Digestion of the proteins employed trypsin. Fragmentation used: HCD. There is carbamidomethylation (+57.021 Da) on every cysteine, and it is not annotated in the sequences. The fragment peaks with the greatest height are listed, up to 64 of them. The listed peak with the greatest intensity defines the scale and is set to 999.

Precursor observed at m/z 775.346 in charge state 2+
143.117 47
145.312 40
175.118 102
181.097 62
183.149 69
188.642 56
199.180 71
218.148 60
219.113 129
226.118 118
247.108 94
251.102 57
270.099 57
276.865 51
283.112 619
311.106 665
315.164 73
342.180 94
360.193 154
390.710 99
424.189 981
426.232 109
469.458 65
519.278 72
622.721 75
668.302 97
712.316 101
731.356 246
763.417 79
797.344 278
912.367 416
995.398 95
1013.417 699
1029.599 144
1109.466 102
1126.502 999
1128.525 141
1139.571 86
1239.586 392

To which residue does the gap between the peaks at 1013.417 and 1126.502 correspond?
The residue matching the gap of 113.085 is leucine or isoleucine (L/I), residue mass 113.084.

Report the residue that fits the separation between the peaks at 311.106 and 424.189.
For a gap of 113.083, the match is leucine or isoleucine (L/I), with residue mass 113.084.

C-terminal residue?
R, arginine.

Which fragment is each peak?
175.118: y1 +R, 668.302: y5, 797.344: y6 +E, 912.367: y7 +D, 1013.417: y8 +T, 1126.502: y9 +L, 1239.586: y10 +I, 311.106: b2 +M[Oxidation]Y, 424.189: b3 +I, 995.398: y8-H2O, 1109.466: y9-NH3, 247.108: b2-CH4SO, 360.193: b3-CH4SO, 283.112: a2, 251.102: internal SY

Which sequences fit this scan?
M[Oxidation]YILTDEENSYR (confidence 99%)

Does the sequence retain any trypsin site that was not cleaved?
The peptide contains none.